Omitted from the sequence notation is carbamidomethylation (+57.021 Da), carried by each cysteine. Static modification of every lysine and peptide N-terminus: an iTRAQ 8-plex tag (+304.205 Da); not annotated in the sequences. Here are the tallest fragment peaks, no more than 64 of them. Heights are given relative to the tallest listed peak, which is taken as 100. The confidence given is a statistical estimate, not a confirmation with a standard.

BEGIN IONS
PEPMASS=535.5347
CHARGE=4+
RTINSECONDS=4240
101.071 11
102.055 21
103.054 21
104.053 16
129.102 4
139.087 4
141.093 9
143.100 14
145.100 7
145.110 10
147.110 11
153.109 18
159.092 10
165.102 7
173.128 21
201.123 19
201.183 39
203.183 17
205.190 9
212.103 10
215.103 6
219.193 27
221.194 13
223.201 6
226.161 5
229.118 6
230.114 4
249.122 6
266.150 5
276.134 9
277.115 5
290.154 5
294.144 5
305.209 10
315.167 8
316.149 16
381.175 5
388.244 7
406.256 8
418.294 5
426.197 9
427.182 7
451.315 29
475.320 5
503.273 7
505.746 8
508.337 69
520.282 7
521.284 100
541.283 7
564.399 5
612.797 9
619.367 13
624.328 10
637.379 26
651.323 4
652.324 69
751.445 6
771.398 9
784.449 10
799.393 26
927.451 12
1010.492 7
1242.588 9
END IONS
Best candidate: TDMFQTVDLFEGK (confidence 99%)
Chemical formula: C82[13C]14H151N21[15N]2O29S
Calculated monoisotopic mass: 2138.1179 Da
Mass error: -3.8 ppm
Intensity explained: 63%
Bonds covered: 10 of 12
Protein: Transgelin (TAGLN, Q01995)
Protein's organism: Homo sapiens
Measured neutral mass: 2138.110 Da
Order not shown by the fragments: T6-D8
Interpreted peaks:
mz,ion
451.32,y1
226.16,y1^2
508.34,y2
637.38,y3
784.45,y4
406.26,b1
521.28,b2
652.32,b3
799.39,b4
927.45,b5
1242.59,b8
619.37,y3-H2O
503.27,b2-H2O
1010.49,b6-H2O
624.33,a3
771.40,a4
173.13,internal-TV-CO
201.12,internal-TV
212.10,internal-QT-H2O
215.10,internal-VD
229.12,internal-DL
230.11,internal-QT
249.12,internal-FE-CO
276.13,internal-FQ
277.12,internal-FE
316.15,internal-TVD
101.07,immonium Q
102.06,immonium E
104.05,immonium M
305.21,whole tag

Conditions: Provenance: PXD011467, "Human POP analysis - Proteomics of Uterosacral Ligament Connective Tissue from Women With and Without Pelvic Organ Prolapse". Sample from Homo sapiens. Sample details: material: uterosacral ligament connective tissue. Peptides were generated by digestion with trypsin. Which instrument? Q Exactive.